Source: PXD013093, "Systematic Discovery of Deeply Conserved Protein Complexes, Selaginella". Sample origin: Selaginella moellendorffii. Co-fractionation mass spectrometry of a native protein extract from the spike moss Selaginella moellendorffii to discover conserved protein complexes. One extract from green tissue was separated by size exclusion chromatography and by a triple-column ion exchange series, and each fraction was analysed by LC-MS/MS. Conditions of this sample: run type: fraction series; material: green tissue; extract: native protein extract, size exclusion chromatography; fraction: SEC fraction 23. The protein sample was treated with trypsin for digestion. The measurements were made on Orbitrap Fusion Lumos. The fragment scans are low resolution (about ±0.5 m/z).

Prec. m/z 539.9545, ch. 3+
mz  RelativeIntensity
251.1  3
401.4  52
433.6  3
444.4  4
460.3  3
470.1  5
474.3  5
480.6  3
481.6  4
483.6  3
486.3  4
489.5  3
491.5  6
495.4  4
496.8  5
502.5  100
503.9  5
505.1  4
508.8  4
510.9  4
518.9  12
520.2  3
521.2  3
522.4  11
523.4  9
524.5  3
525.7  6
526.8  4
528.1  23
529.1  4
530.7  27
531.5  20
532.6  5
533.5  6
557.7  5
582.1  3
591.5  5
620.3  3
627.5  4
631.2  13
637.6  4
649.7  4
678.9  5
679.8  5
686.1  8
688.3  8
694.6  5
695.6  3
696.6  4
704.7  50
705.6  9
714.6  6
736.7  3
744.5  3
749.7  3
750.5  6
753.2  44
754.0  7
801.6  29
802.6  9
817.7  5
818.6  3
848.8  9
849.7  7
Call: IPFFAAGISSVM(ox)HPK
Confidence: confident
Molecular formula: C76H116N18O19S | Monoisotopic mass: 1616.8385 Da | Precursor mass error: +2.0 ppm | Explained intensity: 51% | Backbone bonds with an ion: 6 of 14 | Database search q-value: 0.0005 | Protein: coproporphyrinogen oxidase (SELMODRAFT_131328, D8T3V0) | Position in protein: 81-95
Fragment assignments: 401.4 y7++, 502.5 y14+++, 627.5 y5+, 631.2 y12++, 688.3 b13++, 704.7 y13++ or b7+, 714.6 y6+, 753.2 y14++, 801.6 y7+, 802.6 y7+ M+1, 817.7 b8+, 818.6 b8+ M+1